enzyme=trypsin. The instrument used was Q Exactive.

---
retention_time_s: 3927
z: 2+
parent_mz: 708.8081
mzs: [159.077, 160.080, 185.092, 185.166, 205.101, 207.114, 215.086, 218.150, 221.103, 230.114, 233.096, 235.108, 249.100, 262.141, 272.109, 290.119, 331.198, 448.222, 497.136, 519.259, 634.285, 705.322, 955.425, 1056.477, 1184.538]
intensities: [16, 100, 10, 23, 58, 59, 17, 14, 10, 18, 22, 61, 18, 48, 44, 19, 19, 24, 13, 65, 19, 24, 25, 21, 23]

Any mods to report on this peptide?
None.

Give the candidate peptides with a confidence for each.
MTGATSYADAWDK
Estimated probability: 0.99

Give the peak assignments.
  159.08 TG internal
  205.10 a2
  207.11 YA-CO internal
  215.09 b2-H2O
  230.11 TGA internal
  233.10 b2
  235.11 YA internal
  262.14 y2
  272.11 b3-H2O
  290.12 b3
  448.22 y3
  519.26 y4
  634.29 y5
  705.32 y6
  955.43 y8
  1056.48 y9
  1184.54 y11

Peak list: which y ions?
y2, y3, y4, y5, y6, y8, y9 and y11.

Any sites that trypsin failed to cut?
Zero missed sites.

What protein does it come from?
Amino acid transporter transmembrane domain-containing protein (THAPSDRAFT_20889, B8BRA6, Thalassiosira pseudonana), residues 150 to 162.